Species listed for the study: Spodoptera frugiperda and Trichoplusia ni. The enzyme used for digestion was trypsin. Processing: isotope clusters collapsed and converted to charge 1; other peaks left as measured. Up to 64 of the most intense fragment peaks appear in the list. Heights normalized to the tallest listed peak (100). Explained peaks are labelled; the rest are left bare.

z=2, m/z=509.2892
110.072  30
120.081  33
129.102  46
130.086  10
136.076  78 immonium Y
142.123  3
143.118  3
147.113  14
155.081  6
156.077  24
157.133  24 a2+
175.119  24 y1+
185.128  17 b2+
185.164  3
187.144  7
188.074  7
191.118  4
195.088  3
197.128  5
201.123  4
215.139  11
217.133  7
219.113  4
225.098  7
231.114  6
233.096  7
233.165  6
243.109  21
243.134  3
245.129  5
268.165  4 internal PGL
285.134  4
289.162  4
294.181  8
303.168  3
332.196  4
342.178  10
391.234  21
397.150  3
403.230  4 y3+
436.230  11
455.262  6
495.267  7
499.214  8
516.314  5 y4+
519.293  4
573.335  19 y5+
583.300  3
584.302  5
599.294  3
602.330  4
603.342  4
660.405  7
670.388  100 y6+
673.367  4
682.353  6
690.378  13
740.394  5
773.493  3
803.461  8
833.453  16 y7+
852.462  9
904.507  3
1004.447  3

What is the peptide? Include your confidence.
1. ALYPGLLDR	confident